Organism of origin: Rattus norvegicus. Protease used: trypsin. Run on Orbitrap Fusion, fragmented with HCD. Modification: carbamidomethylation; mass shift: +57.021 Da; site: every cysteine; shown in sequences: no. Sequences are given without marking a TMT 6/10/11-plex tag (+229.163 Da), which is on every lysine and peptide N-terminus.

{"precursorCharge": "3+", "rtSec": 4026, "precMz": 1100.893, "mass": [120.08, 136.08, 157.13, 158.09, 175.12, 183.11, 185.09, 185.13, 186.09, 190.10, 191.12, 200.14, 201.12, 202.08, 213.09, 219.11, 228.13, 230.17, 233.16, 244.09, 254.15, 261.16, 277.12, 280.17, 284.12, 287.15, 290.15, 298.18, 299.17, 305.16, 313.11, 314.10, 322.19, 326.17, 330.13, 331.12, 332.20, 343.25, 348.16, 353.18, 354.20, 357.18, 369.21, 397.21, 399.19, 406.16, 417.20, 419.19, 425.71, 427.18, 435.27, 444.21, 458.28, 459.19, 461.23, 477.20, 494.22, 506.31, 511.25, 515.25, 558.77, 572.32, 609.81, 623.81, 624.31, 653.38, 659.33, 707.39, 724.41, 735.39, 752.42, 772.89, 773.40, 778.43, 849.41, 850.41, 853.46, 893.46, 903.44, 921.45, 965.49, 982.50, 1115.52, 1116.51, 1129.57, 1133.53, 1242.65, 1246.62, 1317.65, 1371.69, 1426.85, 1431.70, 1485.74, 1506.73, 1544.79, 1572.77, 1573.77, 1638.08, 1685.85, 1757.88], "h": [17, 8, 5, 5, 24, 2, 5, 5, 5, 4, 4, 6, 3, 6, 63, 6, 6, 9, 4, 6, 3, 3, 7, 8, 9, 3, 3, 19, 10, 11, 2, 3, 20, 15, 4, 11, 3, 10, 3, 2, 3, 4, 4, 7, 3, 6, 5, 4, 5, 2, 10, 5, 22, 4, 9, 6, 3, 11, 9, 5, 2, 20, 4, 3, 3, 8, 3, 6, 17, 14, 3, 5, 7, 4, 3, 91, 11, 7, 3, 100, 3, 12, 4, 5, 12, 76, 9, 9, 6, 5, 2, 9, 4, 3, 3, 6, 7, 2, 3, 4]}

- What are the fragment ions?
  175.12,y1 +R
322.19,y2 +F
435.27,y3 +I
506.31,y4 +A
653.38,y5 +F
724.41,y6 +A
853.46,y7 +E
982.50,y8 +E
1129.57,y9 +F
1242.65,y10 +L
1371.69,y11 +E
1485.74,y12 +N
1572.77,y13 +S
1685.85,y14 +I
343.25,b1 +L
458.28,b2 +D
572.32,b3 +N
735.39,b4 +Y
850.41,b5 +D
921.45,b6 +A
1133.53,b8 +PD
1246.62,b9 +I
1317.65,b10 +A
1431.70,b11 +N
1544.79,b12 +I
158.09,y1-NH3
305.16,y2-NH3
707.39,y6-NH3
354.20,y6-NH3++
903.44,b6-H2O
1115.52,b8-H2O
1116.51,b8-NH3
893.46,a6
157.13,internal IA-CO
183.11,internal IS-H2O
185.09,internal PD-CO
185.13,internal IA
186.09,internal AN
191.12,internal AF-CO
200.14,internal NI-CO
201.12,internal IS
202.08,internal SN
213.09,internal PD
219.11,internal AF
228.13,internal NI
233.16,internal LF-CO
244.09,internal NE
261.16,internal LF
277.12,internal FE
284.12,internal DAP
290.15,internal AFA
299.17,internal IAN
313.11,internal SNE-H2O
326.17,internal PDI
330.13,internal EEA
331.12,internal SNE
332.20,internal FAI
348.16,internal EAF
357.18,internal NEL
397.21,internal APDI
406.16,internal FEE
419.19,internal EAFA
444.21,internal ISNE
477.20,internal FEEA
511.25,internal PDIAN
120.08,imm F
136.08,imm Y
230.17,cleaved tag
1573.77,y13 13C

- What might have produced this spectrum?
  LDNYDAPDIANIAISNELFEEAFAIFR (0.99)

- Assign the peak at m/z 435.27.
  It is y3 at m/z 435.27: the last 3 residues (IFR), charge 1+.

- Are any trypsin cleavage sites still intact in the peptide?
  Count: 0.

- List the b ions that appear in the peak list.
  b1, b2, b3, b4, b5, b6, b8, b9, b10, b11 and b12.

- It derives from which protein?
  Clathrin heavy chain 1 (Cltc, P11442), residues 1047 to 1073.